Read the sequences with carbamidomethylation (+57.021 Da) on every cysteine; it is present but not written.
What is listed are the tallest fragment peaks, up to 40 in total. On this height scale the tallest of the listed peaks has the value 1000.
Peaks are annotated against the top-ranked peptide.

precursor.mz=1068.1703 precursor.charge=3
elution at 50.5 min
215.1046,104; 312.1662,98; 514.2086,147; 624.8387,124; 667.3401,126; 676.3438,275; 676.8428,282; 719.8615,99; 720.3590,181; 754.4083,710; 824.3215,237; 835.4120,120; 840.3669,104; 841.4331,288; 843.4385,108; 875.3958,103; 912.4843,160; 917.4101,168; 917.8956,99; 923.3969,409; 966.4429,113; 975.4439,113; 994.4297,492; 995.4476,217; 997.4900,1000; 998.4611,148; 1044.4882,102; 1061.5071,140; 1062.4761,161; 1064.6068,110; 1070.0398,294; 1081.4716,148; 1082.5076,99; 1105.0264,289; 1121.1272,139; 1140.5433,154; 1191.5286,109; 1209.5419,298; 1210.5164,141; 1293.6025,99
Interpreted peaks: {"y7": 754.4083, "y8": 841.4331, "y9": 912.4843, "y14^2": 676.3438, "y15^2": 719.8615, "y20^2": 997.4900, "y21^2": 1061.5071, "y22^2": 1105.0264, "y23^2": 1140.5433, "b2": 215.1046, "b7": 824.3215, "b8": 923.3969, "b9": 994.4297, "b10": 1081.4716, "b11": 1209.5419, "y14-H2O^2": 667.3401, "b5-H2O": 514.2086, "b11-H2O": 1191.5286, "a9": 966.4429, "precursor-NH3^3": 1062.4761, "y14^2 M+1": 676.8428}
Candidate: VDSTEYEVASQPEVETSPLGDGASPGPEQVK [0.90]
Modifications: none; Chemical formula: C136H212N34O55; Monoisotopic mass: 3201.4837 Da; Mass error: +1.7 ppm; Bond coverage: 11 of 30; Organism: Homo sapiens; Observed mass: 3201.489 Da

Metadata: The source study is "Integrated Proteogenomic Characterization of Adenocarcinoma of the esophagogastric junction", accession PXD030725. organism=Homo sapiens. Proteolysis was carried out with trypsin. Instrument: autoflex.